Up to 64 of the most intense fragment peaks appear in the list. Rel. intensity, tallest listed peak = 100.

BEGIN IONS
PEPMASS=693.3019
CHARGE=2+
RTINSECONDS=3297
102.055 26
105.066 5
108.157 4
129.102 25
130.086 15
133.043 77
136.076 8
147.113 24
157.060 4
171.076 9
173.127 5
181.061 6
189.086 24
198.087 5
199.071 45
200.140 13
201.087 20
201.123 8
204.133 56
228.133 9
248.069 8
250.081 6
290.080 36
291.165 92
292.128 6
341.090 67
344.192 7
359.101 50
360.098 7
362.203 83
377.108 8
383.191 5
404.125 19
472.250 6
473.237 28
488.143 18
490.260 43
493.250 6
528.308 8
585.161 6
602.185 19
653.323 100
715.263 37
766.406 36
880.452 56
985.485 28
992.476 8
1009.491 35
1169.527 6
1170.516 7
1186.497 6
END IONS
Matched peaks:
* 653.323 = y6
* 291.165 = y3
* 362.203 = y4
* 133.043 = C(cam) immonium
* 204.133 = y2
* 880.452 = y8
* 359.101 = b3-H2O
* 199.071 = b2-H2O
* 490.260 = y5
* 715.263 = b6-H2O
* 290.080 = C[Carbamidomethyl]E internal
* 766.406 = y7
* 1009.491 = y9
* 473.237 = y5-NH3
* 102.055 = a1
* 129.102 = y1-H2O
* 189.086 = a2
* 147.113 = y1
* 404.125 = C[Carbamidomethyl]EN internal
* 602.185 = b5-H2O
* 488.143 = b4-H2O
* 130.086 = y1-NH3
* 200.140 = NL-CO internal
* 228.133 = NL internal
* 377.108 = b3
* 248.069 = SC[Carbamidomethyl] internal
* 136.076 = Y immonium
* 344.192 = y4-H2O
* 1169.527 = y10
* 472.250 = y5-H2O
* 292.128 = YQ internal
Top candidate: ESC[Carbamidomethyl]ENLYQASGK
Probability: 0.99
Formula: C56H88N16O23S; Monoisotopic mass: 1384.5929 Da; Precursor error: -2.6 ppm; Matched intensity: 82%; Bond coverage: 10 of 11; Neutral mass: 1384.589 Da

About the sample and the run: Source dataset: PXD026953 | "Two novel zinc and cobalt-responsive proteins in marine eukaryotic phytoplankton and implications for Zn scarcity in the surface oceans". Log-phase biomass pooled from duplicate cultures; SDS/HEPES lysis, DTT/iodoacetamide, magnetic bead (SP3-like) cleanup, overnight trypsin digestion; reverse-phase LC-MS/MS on a Q Exactive, technical triplicate injections, spectral counting. Experimental condition: organism: Thalassiosira pseudonana; strain: CCMP1335; material: whole cells; treatment: zinc added (no cobalt); time: log phase; medium: EDTA-buffered trace metal seawater medium. The proteins were cleaved with trypsin. The instrument used was Q Exactive.